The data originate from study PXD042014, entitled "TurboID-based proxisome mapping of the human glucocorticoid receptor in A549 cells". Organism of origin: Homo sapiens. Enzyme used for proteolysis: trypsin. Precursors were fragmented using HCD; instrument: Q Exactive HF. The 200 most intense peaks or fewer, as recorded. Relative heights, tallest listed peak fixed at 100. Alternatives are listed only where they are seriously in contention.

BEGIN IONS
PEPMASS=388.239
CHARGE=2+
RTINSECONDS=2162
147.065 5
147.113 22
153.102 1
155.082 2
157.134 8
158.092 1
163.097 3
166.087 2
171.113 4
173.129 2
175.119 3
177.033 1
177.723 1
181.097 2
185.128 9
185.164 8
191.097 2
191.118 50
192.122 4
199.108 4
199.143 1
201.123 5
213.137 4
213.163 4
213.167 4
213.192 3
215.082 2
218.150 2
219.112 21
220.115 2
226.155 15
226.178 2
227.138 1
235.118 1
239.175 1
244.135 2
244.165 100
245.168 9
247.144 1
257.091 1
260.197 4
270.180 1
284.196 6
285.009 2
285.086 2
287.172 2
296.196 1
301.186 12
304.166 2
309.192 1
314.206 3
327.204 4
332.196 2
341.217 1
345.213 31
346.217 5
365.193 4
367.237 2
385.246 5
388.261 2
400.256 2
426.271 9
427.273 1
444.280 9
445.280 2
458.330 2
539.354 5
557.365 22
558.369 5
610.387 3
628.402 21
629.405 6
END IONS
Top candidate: FALVTPK
Reliability: 99%
Other candidates: none
Bonds covered: 6 of 6
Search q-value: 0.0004
Taxon: Homo sapiens
Residues whose order the peaks leave open: none
Ion assignments:
| m/z | ion |
|---|---|
| 147.11 | y(1) |
| 157.13 | int(AL-CO) |
| 171.11 | int(TP-CO) |
| 173.13 | int(VT-CO) |
| 181.10 | int(TP-H2O) |
| 185.13 | int(AL) |
| 191.12 | a(2) |
| 192.12 | a(2) isotope |
| 199.11 | int(TP) |
| 201.12 | int(VT) |
| 219.11 | b(2) |
| 220.12 | b(2) isotope |
| 226.16 | y(2)-H2O |
| 227.14 | y(2)-NH3 |
| 244.17 | y(2) |
| 245.17 | y(2) isotope |
| 270.18 | y(5)-H2O++ |
| 284.20 | int(ALV) |
| 296.20 | int(LVT-H2O) |
| 314.21 | int(LVT) |
| 327.20 | y(3)-H2O |
| 332.20 | b(3) |
| 345.21 | y(3) |
| 346.22 | y(3) isotope |
| 385.25 | int(ALVT) |
| 426.27 | y(4)-H2O |
| 427.27 | y(4)-H2O isotope |
| 444.28 | y(4) |
| 445.28 | y(4) isotope |
| 539.35 | y(5)-H2O |
| 557.37 | y(5) |
| 558.37 | y(5) isotope |
| 610.39 | y(6)-H2O |
| 628.40 | y(6) |
| 629.41 | y(6) isotope |